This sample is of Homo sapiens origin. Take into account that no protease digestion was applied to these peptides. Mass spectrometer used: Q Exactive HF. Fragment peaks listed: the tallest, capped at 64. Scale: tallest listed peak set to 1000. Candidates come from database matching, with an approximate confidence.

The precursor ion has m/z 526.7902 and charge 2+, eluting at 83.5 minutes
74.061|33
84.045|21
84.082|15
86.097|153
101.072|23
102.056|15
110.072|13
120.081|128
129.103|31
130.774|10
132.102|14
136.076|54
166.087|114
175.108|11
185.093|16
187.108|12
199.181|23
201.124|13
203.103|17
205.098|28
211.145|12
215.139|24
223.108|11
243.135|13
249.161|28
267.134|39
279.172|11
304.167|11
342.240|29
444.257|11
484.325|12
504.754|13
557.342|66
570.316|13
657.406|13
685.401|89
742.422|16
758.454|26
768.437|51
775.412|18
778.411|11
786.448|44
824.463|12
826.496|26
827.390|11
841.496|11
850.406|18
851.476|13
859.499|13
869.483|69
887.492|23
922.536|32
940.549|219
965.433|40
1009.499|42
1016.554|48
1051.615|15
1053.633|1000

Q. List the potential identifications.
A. SRSLLQTTF
Reliability: 0.99

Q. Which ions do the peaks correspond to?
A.
- 166.087: y1
- 267.134: y2
- 444.257: b4
- 557.342: b5
- 279.172: b5(2+)
- 685.401: b6
- 786.448: b7
- 887.492: b8
- 768.437: b7-18
- 869.483: b8-18
- 657.406: a6
- 758.454: a7
- 859.499: a8
- 74.061: Imm-T
- 84.045: Imm-Q-17
- 86.097: Imm-L/I
- 101.072: Imm-Q
- 120.081: Imm-F

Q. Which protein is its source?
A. N-alpha-acetyltransferase 35, NatC auxiliary subunit (NAA35, Q5VZE5), residues 367 to 375.

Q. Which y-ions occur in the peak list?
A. y1 and y2.